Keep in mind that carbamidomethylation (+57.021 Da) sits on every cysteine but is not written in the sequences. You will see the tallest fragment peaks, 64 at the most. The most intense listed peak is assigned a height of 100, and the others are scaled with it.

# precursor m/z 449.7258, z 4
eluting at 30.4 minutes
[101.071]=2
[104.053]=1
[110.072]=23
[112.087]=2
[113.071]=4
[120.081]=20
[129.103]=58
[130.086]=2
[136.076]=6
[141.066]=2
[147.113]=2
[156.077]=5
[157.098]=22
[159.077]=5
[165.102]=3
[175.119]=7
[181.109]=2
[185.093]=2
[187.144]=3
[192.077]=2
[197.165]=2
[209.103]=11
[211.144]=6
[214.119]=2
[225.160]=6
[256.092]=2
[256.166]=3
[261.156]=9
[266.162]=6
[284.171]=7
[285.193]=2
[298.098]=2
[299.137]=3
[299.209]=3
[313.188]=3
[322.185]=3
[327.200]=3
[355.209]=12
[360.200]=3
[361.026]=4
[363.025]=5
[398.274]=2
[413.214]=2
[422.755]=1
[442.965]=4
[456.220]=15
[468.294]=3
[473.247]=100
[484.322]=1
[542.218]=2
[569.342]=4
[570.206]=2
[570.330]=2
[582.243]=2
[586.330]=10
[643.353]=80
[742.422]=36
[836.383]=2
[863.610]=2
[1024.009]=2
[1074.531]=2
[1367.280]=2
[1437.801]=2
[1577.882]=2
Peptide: TGNCHILGTDGTTIAHK
Probability correct: 0.90
Modifications: only the fixed ones | Elemental formula: C74H122N24O26S | Theoretical neutral mass: 1794.8683 Da | Matched intensity: 24% | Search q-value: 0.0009 | Observed mass: 1794.874 Da | Residues whose order the peaks leave open: T1-G2, N3-H5, I6-T12
Fragment ions:
[101.071]=2 [?]
[104.053]=1 [?]
[110.072]=23 [imm(H)]
[112.087]=2 [?]
[113.071]=4 [?]
[120.081]=20 [?]
[129.103]=58 [y1-H2O+]
[130.086]=2 [y1-NH3+]
[136.076]=6 [?]
[141.066]=2 [b2-H2O+]
[147.113]=2 [y1+]
[156.077]=5 [?]
[157.098]=22 [?]
[159.077]=5 [b2+]
[165.102]=3 [?]
[175.119]=7 [?]
[181.109]=2 [?]
[185.093]=2 [?]
[187.144]=3 [?]
[192.077]=2 [?]
[197.165]=2 [?]
[209.103]=11 [?]
[211.144]=6 [?]
[214.119]=2 [?]
[225.160]=6 [?]
[256.092]=2 [b3-NH3+]
[256.166]=3 [?]
[261.156]=9 [?]
[266.162]=6 [y2-H2O+]
[284.171]=7 [y2+]
[285.193]=2 [?]
[298.098]=2 [?]
[299.137]=3 [?]
[299.209]=3 [?]
[313.188]=3 [?]
[322.185]=3 [?]
[327.200]=3 [?]
[355.209]=12 [y3+]
[360.200]=3 [?]
[361.026]=4 [?]
[363.025]=5 [?]
[398.274]=2 [?]
[413.214]=2 [y8-NH3++]
[422.755]=1 [?]
[442.965]=4 [?]
[456.220]=15 [?]
[468.294]=3 [y4+]
[473.247]=100 [?]
[484.322]=1 [?]
[542.218]=2 [a5+]
[569.342]=4 [y5+]
[570.206]=2 [b5+]
[570.330]=2 [?]
[582.243]=2 [?]
[586.330]=10 [?]
[643.353]=80 [?]
[742.422]=36 [?]
[836.383]=2 [?]
[863.610]=2 [?]
[1024.009]=2 [?]
[1074.531]=2 [?]
[1367.280]=2 [?]
[1437.801]=2 [?]
[1577.882]=2 [?]

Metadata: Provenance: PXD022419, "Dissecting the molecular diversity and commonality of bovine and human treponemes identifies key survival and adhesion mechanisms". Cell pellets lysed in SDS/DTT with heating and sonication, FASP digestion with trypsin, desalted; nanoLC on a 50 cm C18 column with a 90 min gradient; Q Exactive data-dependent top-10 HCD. The digestion used trypsin. Instrument for these spectra: Q Exactive.